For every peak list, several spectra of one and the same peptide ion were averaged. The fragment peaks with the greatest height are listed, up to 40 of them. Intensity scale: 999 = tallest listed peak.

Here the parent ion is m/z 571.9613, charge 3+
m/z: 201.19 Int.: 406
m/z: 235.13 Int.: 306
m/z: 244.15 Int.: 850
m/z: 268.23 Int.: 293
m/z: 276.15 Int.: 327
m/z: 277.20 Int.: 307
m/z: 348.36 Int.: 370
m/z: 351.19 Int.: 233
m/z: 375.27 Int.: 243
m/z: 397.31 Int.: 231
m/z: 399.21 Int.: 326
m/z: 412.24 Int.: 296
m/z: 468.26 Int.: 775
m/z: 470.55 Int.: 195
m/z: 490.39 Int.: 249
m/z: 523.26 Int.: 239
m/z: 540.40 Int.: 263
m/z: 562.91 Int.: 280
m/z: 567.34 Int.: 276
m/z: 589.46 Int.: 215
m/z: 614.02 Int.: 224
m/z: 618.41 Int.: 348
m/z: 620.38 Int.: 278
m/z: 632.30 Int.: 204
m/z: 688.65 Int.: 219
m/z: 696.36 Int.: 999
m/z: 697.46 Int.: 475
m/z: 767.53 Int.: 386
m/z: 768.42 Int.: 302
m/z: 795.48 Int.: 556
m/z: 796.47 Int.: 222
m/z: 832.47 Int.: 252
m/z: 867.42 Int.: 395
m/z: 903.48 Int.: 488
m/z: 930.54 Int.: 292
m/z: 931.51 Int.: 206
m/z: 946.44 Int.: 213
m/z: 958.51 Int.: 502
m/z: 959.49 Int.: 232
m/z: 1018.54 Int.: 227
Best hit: PAVEAVEN[Deamidated]GDIQFVPK - secure
Mods: deamidation on N8 | Molecular formula: C77H120N18O26 | Share of listed intensity explained: 38% | Backbone bonds with an ion: 8 of 15 | Protein's organism: Escherichia coli | Stretches of unproven order: P1-V3, E4-A5, G9-I11, F13-V14, P15-K16
Peak annotations: y2 244.15, b3 268.23, b4 or b8-H2O^2 397.31, b5 468.26, y4 490.39, b6 567.34, y5 618.41, b7 696.36, b7 iso1 697.46, y8 903.48, y9 1018.54

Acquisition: The sample was obtained from Escherichia coli. Fragmentation mode: HCD. MS2 resolution: low (0.5 m/z tolerance).